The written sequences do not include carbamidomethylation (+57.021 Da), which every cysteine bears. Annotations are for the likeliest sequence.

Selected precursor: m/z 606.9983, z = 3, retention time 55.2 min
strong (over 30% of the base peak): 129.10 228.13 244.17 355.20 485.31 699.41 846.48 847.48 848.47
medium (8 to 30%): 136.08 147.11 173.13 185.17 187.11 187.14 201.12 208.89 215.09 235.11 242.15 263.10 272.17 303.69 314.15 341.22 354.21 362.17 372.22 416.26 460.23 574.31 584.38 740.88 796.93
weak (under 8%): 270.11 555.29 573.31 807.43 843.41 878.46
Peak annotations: 147.11 = y1 +K; 244.17 = y2 +P; 372.22 = y3 +Q; 485.31 = y4 +L; 584.38 = y5 +V; 699.41 = y6 +D; 846.48 = y7 +F; 460.23 = b4; 573.31 = b5 +I; 129.10 = y1-H2O; 354.21 = y3-H2O; 355.20 = y3-NH3; 215.09 = b2-H2O; 314.15 = b3-H2O; 555.29 = b5-H2O; 843.41 = b8-NH3; 173.13 = int TV-CO; 201.12 = int TV; 228.13 = int VQ; 235.11 = int FD-CO; 242.15 = int QI; 263.10 = int FD; 341.22 = int VQI; 362.17 = int FDV
Potential peptides:
- MTVQIADTLFDVLQPK, confident
Mods: none
Chemical formula: C82H135N19O25S
Error: +7.3 ppm
Share of listed intensity explained: 69%
Bonds covered: 9 of 15
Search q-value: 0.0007
Order not fixed by the main ion series: M1-Q4, A6-L9

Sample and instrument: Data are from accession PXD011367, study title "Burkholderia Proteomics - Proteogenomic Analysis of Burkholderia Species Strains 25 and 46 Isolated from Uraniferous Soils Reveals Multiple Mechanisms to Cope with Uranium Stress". The sample derives from Burkholderia sp. H5.7(2011). Conditions of this sample: strain: SRS-46; genome: SAMN08567954; material: cells; treatment: uranyl nitrate; dose: 1000 µM uranium; time: 1 day; medium: 4 M medium with 0.04% yeast extract. Protein digestion was performed with trypsin. For these measurements the instrument was Q Exactive.